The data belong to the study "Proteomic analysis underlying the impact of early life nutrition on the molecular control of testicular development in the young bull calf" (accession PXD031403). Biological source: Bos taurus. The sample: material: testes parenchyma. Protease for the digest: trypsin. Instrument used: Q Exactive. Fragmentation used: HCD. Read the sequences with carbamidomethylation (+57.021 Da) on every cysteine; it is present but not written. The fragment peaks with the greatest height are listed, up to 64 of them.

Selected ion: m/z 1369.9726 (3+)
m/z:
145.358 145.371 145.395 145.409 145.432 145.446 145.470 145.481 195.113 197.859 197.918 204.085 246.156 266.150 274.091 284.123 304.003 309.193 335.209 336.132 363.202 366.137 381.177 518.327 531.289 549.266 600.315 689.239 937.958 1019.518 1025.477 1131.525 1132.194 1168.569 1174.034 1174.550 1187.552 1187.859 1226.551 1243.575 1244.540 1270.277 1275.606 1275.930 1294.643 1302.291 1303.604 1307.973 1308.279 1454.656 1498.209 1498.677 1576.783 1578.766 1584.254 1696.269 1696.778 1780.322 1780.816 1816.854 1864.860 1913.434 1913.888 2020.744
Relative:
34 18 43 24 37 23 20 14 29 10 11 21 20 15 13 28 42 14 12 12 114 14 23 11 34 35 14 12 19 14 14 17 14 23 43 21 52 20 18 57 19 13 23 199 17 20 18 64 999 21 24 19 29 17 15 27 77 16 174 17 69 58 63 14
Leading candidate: DAPPPAPAPQTASPTEEDRMPPYDEQTQAFINAAQEAR
Posterior probability: 60%
Measured neutral mass: 4106.896 Da
Matched peaks:
m/z 1696.78: y30++ isotope
m/z 549.27: b6+
m/z 1576.78: y14+
m/z 284.12: b3+
m/z 1696.27: y30++
m/z 1168.57: y20++
m/z 1275.61: y35+++
m/z 381.18: b4+
m/z 246.16: y2+
m/z 1780.32: y32++
m/z 1019.52: y9+